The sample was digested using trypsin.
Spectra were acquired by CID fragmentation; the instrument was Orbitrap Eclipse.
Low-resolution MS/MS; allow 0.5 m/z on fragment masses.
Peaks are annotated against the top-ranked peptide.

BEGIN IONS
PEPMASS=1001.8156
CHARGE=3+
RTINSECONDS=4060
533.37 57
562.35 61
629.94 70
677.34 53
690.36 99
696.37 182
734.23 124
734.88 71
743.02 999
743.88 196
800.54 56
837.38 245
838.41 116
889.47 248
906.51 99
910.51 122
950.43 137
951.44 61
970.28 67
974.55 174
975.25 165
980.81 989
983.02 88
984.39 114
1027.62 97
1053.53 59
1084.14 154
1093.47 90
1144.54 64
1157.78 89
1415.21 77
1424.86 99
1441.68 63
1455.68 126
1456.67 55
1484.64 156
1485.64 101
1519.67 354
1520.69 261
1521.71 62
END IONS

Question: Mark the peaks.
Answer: {"b2": 533.37, "y10 2+": 629.94, "y5": 690.36, "b3": 696.37, "y12 2+": 743.02, "y6": 837.38, "y6 M+1": 838.41, "b5-NH3": 889.47, "b5": 906.51, "y7": 950.43, "y7 M+1": 951.44, "b15 2+": 1027.62, "b6": 1053.53, "b16 2+": 1084.14, "y9": 1144.54, "b17 2+": 1157.78, "b21 2+": 1415.21, "y12": 1484.64, "y12 M+1": 1485.64, "b10": 1519.67, "b10 M+1": 1520.69}

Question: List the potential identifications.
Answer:
#1 [+304.2071]-VEYPIM[+15.9949]YSTDPENGHIFNC[+57.0215]IQR | 99%

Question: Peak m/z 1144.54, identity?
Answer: Peak at m/z 1144.54, assigned y9: the last 9 residues (GHIFNCIQR), charge 1+.

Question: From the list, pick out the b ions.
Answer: b2, b3, b5, b6, b10, b15, b16, b17 and b21.

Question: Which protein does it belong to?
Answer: Glutathione S-transferase 3, mitochondrial (MGST3, O14880), residues 38 to 59.